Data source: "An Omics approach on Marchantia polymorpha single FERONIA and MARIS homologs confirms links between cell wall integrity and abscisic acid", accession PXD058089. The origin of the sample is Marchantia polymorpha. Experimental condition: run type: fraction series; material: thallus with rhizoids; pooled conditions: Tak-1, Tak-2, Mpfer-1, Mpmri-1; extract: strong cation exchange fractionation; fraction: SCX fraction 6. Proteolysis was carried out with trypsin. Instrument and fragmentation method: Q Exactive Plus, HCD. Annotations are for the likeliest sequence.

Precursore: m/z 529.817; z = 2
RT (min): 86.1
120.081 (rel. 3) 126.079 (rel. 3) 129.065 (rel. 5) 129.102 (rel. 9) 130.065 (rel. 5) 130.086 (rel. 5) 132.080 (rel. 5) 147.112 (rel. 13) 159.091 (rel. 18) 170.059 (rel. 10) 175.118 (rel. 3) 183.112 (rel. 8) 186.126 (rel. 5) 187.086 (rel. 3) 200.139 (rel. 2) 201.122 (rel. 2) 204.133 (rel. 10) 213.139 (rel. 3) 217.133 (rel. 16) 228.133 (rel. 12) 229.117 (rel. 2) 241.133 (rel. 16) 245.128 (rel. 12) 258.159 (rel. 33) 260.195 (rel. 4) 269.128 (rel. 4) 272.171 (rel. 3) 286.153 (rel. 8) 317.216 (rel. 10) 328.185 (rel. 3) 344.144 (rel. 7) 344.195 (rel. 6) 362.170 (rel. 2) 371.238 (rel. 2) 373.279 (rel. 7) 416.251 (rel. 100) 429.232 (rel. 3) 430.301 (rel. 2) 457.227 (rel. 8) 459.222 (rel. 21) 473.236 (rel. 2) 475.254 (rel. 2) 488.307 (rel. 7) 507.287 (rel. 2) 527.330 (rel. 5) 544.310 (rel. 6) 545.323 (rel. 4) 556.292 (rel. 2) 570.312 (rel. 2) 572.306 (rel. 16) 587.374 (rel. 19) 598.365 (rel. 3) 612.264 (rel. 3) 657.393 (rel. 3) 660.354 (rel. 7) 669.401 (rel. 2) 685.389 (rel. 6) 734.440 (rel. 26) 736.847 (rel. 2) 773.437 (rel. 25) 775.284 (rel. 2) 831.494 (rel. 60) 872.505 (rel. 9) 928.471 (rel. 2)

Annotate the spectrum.
y7(2+): 416.251
y7: 831.494
y6: 734.440
int. PFVD: 459.222
y5: 587.374
int. PF-CO: 217.133
int. PFVDI: 572.306
y1: 147.112
int. PF: 245.128
b3: 228.133
y1-H2O: 129.102
y4: 488.307
y3: 373.279
int. VPF: 344.195
int. PFVDIL: 685.389
y1-NH3: 130.086
b2: 129.065
y2: 260.195
int. VDI: 328.185
F immonium: 120.081
a3: 200.139
int. DI-CO: 201.122
int. FVD: 362.170
int. FVDI: 475.254
int. DI: 229.117

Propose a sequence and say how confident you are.
AGVPFVDILK
Estimated probability: 99%
Further peaks fit a co-eluting peptide: WVIDDIIGK/2 at m/z 529.80, with y2 204.133, b2 286.153, y3 317.216, y4 430.301, y5 545.323, y6 660.354, y7 773.437, y8 872.505